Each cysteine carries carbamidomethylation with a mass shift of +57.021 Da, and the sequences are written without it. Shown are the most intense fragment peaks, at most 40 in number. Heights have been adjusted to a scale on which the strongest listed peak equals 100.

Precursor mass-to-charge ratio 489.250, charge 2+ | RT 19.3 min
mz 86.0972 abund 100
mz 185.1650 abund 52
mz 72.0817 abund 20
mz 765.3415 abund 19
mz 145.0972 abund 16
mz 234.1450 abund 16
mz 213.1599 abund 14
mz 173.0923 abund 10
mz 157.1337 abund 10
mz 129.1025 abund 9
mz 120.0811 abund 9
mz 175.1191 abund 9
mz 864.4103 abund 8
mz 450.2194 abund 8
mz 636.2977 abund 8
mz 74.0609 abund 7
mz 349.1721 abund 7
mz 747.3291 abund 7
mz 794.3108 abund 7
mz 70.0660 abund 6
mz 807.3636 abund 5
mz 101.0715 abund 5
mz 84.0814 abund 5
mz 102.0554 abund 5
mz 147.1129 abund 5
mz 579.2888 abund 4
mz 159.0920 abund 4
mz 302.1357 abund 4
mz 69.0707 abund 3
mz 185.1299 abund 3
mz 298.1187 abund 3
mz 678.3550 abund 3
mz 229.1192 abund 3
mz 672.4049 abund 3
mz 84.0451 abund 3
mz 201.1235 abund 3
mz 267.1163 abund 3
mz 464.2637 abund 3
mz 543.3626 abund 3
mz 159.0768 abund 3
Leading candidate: IVEWTDSK 99%
Mods: none
Share of listed intensity explained: 73%
Species: Myxococcus xanthus
Ions assigned: imm(L/I) (86.10), a2 (185.17), imm(V) (72.08), y6 (765.34), y2 (234.15), b2 (213.16), y1-H2O (129.10), y7 (864.41), y4 (450.22), y5 (636.30), imm(T) (74.06), y3 (349.17), y6-H2O (747.33), imm(K-NH3) (84.08), imm(E) (102.06), y1 (147.11), imm(W) (159.09), int VE (229.12), imm(E-H2O) (84.05), int VE-CO (201.12)

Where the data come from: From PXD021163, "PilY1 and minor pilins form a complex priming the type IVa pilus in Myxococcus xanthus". This one is from Myxococcus xanthus DK 1622. The sample: strain: DK1622 derivative. The proteins were cleaved with trypsin. Spectra were acquired on Q Exactive.